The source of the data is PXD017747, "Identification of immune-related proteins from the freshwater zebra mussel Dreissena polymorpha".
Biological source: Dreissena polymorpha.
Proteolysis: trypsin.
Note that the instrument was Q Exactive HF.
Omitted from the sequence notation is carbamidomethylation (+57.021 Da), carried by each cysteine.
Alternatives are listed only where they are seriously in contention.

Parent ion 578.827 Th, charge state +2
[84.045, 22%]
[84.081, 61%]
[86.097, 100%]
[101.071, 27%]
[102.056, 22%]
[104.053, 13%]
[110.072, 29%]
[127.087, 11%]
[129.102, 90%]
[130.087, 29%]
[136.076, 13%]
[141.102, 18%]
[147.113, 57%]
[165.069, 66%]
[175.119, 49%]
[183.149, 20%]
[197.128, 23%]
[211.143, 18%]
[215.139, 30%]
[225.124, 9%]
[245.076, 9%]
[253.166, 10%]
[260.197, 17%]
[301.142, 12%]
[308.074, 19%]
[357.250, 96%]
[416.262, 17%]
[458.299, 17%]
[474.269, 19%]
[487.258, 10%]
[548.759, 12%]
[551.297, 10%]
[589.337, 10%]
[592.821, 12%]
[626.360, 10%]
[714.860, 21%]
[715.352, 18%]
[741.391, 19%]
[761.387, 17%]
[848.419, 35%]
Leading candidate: LRQLDDQLR
Confidence in the match: 90%
Mods: none
Chemical formula: C48H85N17O16
Backbone bonds with an ion: 3 of 8
Observed mass: 1155.639 Da
Matched peaks: 175.119 = y1, 416.262 = y3, 626.360 = b5, 741.391 = b6, 253.166 = b2-NH3, 84.045 = immonium Q-NH3, 86.097 = immonium L/I, 101.071 = immonium Q